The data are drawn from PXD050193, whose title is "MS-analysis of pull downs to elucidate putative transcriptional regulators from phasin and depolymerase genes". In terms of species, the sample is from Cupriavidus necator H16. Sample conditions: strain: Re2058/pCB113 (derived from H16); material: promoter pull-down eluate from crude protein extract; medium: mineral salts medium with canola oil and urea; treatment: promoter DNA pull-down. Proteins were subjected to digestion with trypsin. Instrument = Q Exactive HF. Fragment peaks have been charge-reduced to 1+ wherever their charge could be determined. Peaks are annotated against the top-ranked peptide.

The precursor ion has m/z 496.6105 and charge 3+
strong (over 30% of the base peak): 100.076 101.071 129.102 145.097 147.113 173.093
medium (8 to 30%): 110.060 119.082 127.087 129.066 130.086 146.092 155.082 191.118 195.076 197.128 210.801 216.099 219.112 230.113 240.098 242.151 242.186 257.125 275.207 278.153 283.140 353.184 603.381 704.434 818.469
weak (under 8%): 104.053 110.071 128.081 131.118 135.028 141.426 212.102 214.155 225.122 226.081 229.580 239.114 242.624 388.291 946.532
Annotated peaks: [(147.113, "y1+ +K"), (275.207, "y2+ +K"), (388.291, "y3+ +L"), (603.381, "y5+ +SQ"), (704.434, "y6+ +T"), (818.469, "y7+ +N"), (946.532, "y8+ +Q"), (173.093, "b2+ +AT"), (129.102, "y1-H2O+"), (130.086, "y1-NH3+"), (155.082, "b2-H2O+"), (283.140, "b3-H2O+"), (145.097, "a2+"), (101.071, "Q immonium")]
Proposed peptides: {"ATQQLQNTSQLKK": 0.99}
Calculated mass: 1486.8104 Da; Error: -0.5 ppm; Explained intensity: 52%; Cleavages seen: 8 of 12; Source protein: Large ribosomal subunit protein uL29 (rpmC, Q0K627); Protein positions: 33-45; Measured neutral mass: 1486.810 Da